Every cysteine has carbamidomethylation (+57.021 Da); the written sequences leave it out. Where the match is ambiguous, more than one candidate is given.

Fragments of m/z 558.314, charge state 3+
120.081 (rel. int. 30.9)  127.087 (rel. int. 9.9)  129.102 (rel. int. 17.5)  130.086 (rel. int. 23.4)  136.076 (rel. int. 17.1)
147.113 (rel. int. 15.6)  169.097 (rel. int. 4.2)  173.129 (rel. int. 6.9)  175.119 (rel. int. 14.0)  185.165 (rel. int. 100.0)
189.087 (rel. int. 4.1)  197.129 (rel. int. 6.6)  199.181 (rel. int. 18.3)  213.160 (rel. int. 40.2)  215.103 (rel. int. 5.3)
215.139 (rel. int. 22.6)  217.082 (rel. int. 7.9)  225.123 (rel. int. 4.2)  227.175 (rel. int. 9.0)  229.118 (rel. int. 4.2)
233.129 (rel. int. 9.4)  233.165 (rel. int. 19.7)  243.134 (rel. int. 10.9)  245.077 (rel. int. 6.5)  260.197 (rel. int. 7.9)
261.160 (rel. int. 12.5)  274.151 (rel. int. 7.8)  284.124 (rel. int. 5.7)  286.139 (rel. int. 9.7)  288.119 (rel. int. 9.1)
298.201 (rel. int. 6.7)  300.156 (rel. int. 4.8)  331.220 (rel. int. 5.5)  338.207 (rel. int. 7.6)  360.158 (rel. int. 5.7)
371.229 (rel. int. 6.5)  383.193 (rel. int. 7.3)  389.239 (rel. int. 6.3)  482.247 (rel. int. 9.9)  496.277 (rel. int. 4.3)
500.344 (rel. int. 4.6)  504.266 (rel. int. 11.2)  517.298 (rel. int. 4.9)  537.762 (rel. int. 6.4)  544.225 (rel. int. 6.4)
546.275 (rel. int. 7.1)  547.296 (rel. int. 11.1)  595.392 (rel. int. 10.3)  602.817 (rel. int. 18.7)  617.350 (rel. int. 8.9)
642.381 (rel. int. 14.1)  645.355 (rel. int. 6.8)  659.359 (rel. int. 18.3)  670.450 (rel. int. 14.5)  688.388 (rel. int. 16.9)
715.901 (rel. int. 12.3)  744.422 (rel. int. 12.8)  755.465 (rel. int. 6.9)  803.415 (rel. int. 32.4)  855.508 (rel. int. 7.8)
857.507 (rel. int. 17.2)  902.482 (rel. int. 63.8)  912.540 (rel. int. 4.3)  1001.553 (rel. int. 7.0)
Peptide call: ELLLLQSTLDSERR (99%)
Mods: none
Monoisotopic mass: 1671.9155 Da
Matched intensity: 18%
Source protein: Rho-associated protein kinase (rock1, A0A8C4ERE8)
Taxon: Dicentrarchus labrax
Matched peaks: 175.119 y1; 215.139 a2; 225.123 b2-H2O; 243.134 b2; 274.151 y4++; 331.220 y2; 338.207 b3-H2O; 482.247 y8++; 537.762 y9-NH3++; 546.275 y9++; 547.296 y4; 602.817 y10++; 659.359 y11++; 715.901 y12++

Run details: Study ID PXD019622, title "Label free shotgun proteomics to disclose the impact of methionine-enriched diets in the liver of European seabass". The origin of the sample is Dicentrarchus labrax. Sample details: material: liver; time: 85 days of feeding. Protease used: trypsin. The instrument was Q Exactive.